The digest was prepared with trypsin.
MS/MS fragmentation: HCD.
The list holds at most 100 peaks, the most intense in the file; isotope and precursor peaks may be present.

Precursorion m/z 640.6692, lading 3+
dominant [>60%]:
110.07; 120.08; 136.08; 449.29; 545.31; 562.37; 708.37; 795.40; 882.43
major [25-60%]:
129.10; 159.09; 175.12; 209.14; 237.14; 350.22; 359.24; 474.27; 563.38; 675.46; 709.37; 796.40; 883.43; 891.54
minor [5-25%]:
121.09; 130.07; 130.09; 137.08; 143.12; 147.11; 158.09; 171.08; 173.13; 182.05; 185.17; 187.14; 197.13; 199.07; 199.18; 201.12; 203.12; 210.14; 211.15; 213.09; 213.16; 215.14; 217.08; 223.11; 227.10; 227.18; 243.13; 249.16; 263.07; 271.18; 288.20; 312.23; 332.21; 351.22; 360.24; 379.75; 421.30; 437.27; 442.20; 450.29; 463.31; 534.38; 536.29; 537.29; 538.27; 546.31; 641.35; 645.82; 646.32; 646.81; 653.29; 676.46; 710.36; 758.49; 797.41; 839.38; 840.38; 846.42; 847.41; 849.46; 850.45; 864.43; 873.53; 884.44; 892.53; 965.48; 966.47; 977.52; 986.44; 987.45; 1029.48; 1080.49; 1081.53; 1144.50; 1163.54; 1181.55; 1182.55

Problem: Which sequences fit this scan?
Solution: HVLVILTDM[Oxidation]SSYADALR
Certainty: 99%

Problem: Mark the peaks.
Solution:
136.08: imm Y
562.37: b5
708.37: y6
110.07: imm H
882.43: y8
449.29: b4
795.40: y7
545.31: y5
175.12: y1
237.14: b2
209.14: a2
359.24: y3
675.46: b6
883.43: y8 M+1
709.37: y6 M+1
350.22: b3
563.38: b5 M+1
796.40: y7 M+1
474.27: y4
891.54: b8
546.31: y5 M+1
450.29: b4 M+1
332.21: b3-H2O
263.07: internal-DM[Oxidation]
213.16: internal-VL
1080.49: y10-CH4SO
534.38: a5
185.17: internal-VL-CO
676.46: b6 M+1
437.27: b8-H2O^2+
217.08: internal-TD
288.20: y2
137.08: imm Y M+1
965.48: y9-CH4SO
199.18: internal-IL-CO
215.14: internal-LT
864.43: y8-H2O
379.75: b7-H2O^2+
199.07: internal-TD-H2O
158.09: y1-NH3
421.30: a4
966.47: y9-CH4SO M+1
351.22: b3 M+1
884.44: y8 M+2
710.36: y6 M+2
227.18: internal-IL
197.13: internal-LT-H2O
1181.55: y11-CH4SO
1182.55: y11-CH4SO M+1
271.18: y2-NH3
187.14: internal-LT-CO
758.49: b7-H2O
210.14: a2 M+1
1144.50: y10
1029.48: y9
312.23: internal-VLV
360.24: y3 M+1
873.53: b8-H2O